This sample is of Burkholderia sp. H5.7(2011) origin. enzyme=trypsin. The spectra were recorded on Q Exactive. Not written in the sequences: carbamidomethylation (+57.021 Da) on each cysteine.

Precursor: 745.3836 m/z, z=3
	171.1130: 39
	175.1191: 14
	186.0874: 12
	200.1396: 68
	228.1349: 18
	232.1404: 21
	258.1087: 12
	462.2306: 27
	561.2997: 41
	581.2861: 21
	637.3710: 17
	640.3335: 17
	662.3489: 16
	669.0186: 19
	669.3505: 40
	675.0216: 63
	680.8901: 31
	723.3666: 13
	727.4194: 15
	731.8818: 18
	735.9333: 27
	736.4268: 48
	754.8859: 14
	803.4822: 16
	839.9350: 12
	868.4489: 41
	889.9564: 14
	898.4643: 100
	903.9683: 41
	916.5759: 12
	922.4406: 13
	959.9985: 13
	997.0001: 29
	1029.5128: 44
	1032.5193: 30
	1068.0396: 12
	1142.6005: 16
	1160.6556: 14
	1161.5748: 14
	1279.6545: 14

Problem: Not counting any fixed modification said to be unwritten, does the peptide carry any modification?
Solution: No, none to report.

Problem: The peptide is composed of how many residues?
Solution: Number of residues: 22.

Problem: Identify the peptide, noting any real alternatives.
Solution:
  VAAGEAGGITQHIGAYHVETPR (prob. 99%)

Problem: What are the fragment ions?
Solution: 171.1130 = b2 | 175.1191 = y1 | 186.0874 = int(AGG) | 228.1349 = int(GGI) | 258.1087 = int(AGE) | 640.3335 = y11(2+) | 754.8859 = y13(2+) | 839.9350 = y15(2+) | 868.4489 = y16(2+) | 903.9683 = y17(2+) | 997.0001 = y19(2+) | 1029.5128 = y9 | 1032.5193 = y20(2+) | 1068.0396 = y21(2+) | 1142.6005 = y10 | 1279.6545 = y11

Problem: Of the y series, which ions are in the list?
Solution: y1, y9, y10, y11, y13, y15, y16, y17, y19, y20 and y21.

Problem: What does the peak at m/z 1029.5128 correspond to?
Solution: mz=1029.5128; ion=y9; description=the last 9 residues (GAYHVETPR), charge 1+